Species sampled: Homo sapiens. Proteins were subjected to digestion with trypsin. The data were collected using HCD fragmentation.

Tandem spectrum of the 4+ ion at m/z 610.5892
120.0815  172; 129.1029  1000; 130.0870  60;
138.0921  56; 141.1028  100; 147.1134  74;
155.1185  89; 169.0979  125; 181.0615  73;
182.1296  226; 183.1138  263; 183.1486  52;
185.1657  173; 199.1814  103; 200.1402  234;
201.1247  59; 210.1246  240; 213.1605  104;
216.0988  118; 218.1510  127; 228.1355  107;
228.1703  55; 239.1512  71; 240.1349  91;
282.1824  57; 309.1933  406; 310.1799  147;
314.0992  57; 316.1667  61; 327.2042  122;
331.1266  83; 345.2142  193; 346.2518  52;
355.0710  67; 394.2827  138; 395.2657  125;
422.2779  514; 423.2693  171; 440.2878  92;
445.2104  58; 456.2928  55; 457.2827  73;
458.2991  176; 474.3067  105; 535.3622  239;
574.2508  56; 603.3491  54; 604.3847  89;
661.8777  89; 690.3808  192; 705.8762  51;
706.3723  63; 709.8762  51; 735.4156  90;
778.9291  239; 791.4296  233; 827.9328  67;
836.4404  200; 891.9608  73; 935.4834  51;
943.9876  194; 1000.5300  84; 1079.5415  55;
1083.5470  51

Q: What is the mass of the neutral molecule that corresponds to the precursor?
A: With 1.00728 as the proton mass, (m/z − 1.00728) × 4 = 2438.328 Da.

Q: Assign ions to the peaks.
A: 120.0815 is imm F, 129.1029 is y1-H2O+, 130.0870 is y1-NH3+, 147.1134 is y1+, 185.1657 is VI-CO internal, 200.1402 is a2+, 201.1247 is y2-NH3+, 210.1246 is b2-H2O+, 213.1605 is VI internal, 216.0988 is SQ internal, 218.1510 is y2+, 228.1355 is b2+, 309.1933 is b3-H2O+, 310.1799 is b3-NH3+, 327.2042 is b3+, 331.1266 is SQD internal, 422.2779 is b4-H2O+, 440.2878 is b4+, 456.2928 is y4-H2O+, 457.2827 is y4-NH3+, 474.3067 is y4+, 535.3622 is b5-H2O+, 603.3491 is y5+, 661.8777 is y11++, 690.3808 is y6+, 709.8762 is b12-H2O++, 735.4156 is y12++, 778.9291 is y13++, 791.4296 is y7+, 827.9328 is y14-NH3++, 836.4404 is y14++, 891.9608 is y15-NH3++, 935.4834 is y16-NH3++, 943.9876 is y16++, 1000.5300 is y17++

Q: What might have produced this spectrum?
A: QVVILSQDSFYRVLTSEQKAK (confidence 0.99)

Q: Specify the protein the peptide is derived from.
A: Uridine-cytidine kinase 2 (UCK2, Q9BZX2), residues 55 to 75.

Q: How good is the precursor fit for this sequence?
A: The m/z calculates to 610.5865, so the error is +4.4 ppm.

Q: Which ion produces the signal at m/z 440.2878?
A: m/z: 440.2878 | Ion: b4+ | Description: the first 4 residues (QVVI), charge 1+

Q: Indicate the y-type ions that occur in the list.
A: y1, y2, y4, y5, y6, y7, y11, y12, y13, y14, y16 and y17.